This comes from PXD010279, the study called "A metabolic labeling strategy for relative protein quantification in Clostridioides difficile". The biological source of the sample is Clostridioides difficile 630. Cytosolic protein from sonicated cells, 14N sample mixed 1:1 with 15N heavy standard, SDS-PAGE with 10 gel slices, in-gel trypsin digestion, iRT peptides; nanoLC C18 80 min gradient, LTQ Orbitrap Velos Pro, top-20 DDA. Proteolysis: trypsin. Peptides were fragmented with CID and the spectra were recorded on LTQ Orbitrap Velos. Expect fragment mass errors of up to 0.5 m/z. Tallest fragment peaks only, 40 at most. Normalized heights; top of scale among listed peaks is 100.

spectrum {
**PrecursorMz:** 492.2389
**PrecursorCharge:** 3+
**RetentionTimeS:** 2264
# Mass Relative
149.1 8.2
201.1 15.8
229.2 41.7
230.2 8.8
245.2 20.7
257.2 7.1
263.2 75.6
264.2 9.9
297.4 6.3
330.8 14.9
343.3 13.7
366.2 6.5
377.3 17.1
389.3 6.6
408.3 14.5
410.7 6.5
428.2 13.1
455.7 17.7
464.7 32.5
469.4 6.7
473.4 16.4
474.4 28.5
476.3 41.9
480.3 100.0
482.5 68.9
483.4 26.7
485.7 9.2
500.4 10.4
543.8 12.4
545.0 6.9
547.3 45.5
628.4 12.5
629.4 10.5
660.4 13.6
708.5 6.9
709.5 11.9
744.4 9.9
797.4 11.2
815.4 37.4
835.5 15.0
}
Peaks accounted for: 330.8 -> y6++, 366.2 -> y7++, 389.3 -> y3, 408.3 -> b7++, 455.7 -> b8-H2O++, 464.7 -> b8++, 476.3 -> y4, 500.4 -> b9++, 543.8 -> b10++, 547.3 -> y5, 660.4 -> y6, 744.4 -> b6, 797.4 -> b7-H2O, 815.4 -> b7
Peptide call: EEQDELALASQNK (99%)
Molecular formula: C60H99N17O26
Explained intensity: 33%
Bond coverage: 5 of 12
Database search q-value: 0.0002
Protein match: Acetyl-CoA acetyltransferase (thlA, Q18AR0)
Residues: 173-185
Organism: Clostridioides difficile
Residues whose order the peaks leave open: E1-L6, Q11-K13